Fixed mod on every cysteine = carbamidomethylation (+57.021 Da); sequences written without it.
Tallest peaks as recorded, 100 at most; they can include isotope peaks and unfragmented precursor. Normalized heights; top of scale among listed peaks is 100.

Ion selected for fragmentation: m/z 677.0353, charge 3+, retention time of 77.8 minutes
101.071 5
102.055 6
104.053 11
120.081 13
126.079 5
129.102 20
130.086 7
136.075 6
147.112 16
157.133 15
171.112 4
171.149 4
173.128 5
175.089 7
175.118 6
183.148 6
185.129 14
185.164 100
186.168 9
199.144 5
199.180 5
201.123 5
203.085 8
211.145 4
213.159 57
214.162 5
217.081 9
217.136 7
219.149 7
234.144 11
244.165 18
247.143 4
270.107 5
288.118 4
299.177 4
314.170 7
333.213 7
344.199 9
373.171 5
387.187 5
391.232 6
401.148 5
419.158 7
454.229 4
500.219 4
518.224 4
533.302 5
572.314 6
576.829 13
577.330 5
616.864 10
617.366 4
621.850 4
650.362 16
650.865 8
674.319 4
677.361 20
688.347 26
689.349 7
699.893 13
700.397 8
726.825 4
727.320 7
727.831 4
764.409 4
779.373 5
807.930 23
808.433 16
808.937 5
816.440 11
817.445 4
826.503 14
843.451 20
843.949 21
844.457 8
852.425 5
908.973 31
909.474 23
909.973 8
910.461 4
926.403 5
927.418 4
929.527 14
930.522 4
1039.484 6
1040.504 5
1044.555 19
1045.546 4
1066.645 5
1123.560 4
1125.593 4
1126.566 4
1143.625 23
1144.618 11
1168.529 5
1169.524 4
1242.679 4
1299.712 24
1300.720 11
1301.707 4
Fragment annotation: y1 = 147.112, y2 = 234.144, y3 = 333.213, y6 = 688.347, y7 = 816.440, y8 = 929.527, y9 = 1044.555, y10 = 1143.625, y10 2+ = 572.314, y11 = 1242.679, y11 2+ = 621.850, y12 = 1299.712, y12 2+ = 650.362, y13 2+ = 699.893, y14 2+ = 764.409, y15 2+ = 807.930, y16 2+ = 843.451, y17 2+ = 908.973, b2 = 213.159, b3 = 344.199, y1-H2O = 129.102, y1-NH3 = 130.086, a2 = 185.164, internal VV-CO = 171.149, internal MA-CO = 175.089, internal VV = 199.144, internal MA = 203.085, internal SE = 217.081, internal ASE-H2O = 270.107, internal ASE = 288.118, internal SEVG = 373.171, internal ASEV = 387.187, internal MASE = 419.158, immonium E = 102.055, immonium M = 104.053, a2 13C = 186.168, b2 13C = 214.162, y12 2+ 13C = 650.865, y6 13C = 689.349, y13 2+ 13C = 700.397, y15 2+ 13C = 808.433, y15 2+ 13C2 = 808.937, y7 13C = 817.445, y16 2+ 13C = 843.949, y16 2+ 13C2 = 844.457, y17 2+ 13C = 909.474, y17 2+ 13C2 = 909.973, y12 13C = 1300.720
Putative IDs:
1. VIMASEVGVVDIKPEEVSK - firm
Elemental formula: C89H153N21O30S
Precursor mass error: +1.4 ppm
Explained intensity: 67%
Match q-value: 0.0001
Neutral mass: 2028.084 Da
Likely interfering peptide: ALELMQEM[Oxidation]FPK (2+, m/z 676.83): b2 = 185.129, y2 = 244.165, b3 = 314.170, y3 = 391.232, y7 = 926.403, y9 = 1168.529

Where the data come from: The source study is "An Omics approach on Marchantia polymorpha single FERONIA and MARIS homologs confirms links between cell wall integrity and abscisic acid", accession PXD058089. The sample was sourced from Marchantia polymorpha. Thalli with rhizoids ground, urea/DTT extraction, chloroform-methanol precipitation, trypsin digest; pooled library SCX StageTip fractionation; EASY-nLC 1200 C18 nanoLC, Q Exactive Plus, data-dependent Top15 HCD. The sample: run type: fraction series; material: thallus with rhizoids; pooled conditions: Tak-1, Tak-2, Mpfer-1, Mpmri-1; extract: strong cation exchange fractionation; fraction: SCX fraction 6. Protein cleavage by trypsin. The measurements used Q Exactive Plus as the mass spectrometer and HCD for fragmentation.